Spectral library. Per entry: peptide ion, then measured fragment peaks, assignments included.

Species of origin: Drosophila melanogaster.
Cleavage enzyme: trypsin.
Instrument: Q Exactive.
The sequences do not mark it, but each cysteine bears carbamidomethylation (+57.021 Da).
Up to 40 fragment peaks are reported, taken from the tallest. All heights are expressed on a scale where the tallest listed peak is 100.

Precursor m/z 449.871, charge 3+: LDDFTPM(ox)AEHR
110.070	20	H immonium
120.081	46	F immonium
129.102	5	?
136.075	6	?
143.117	4	?
147.113	4	?
157.133	11	?
167.055	4	?
171.113	4	?
175.119	25	y1
183.112	16	?
185.128	5	?
201.123	18	a2
221.128	4	int FT-CO
229.118	6	b2
231.061	8	int DD
235.107	16	int DF-CO
249.123	4	int FT
263.103	4	int DF
312.177	21	y2
360.223	6	?
361.026	15	?
363.026	22	?
378.129	6	int DDF
391.352	5	?
459.289	4	?
471.202	5	?
472.288	5	?
512.260	25	y4
595.301	5	?
648.344	4	?
649.323	5	?
692.346	68	y6-CH4SO
716.427	16	?
756.344	100	y6
758.341	6	?
762.439	4	?
787.468	5	?
794.382	5	?
1348.694	8	?
Confidence: 0.99

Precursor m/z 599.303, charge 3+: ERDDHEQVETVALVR
102.055	13	a1
110.072	11	H immonium
129.102	11	?
136.076	42	?
147.113	6	?
175.119	17	y1
249.160	30	?
277.154	11	?
301.129	5	?
313.138	17	?
345.221	5	?
401.178	7	b3
458.307	27	y4
506.297	14	?
516.204	13	b4
557.373	14	y5
588.289	10	?
593.967	19	?
653.257	42	b5
658.425	47	y6
660.421	5	?
708.268	7	?
769.458	5	y7-H2O
782.305	48	b6
787.467	51	y7
799.335	12	?
807.338	9	?
882.367	12	a7
886.535	32	y8
892.350	14	b7-H2O
910.363	100	b7
919.364	13	?
920.386	19	?
981.436	14	a8
1009.431	34	b8
1083.451	4	?
1138.478	22	b9
1178.487	6	?
1221.504	16	b10-H2O
1795.887	31	precursor
Confidence: 0.99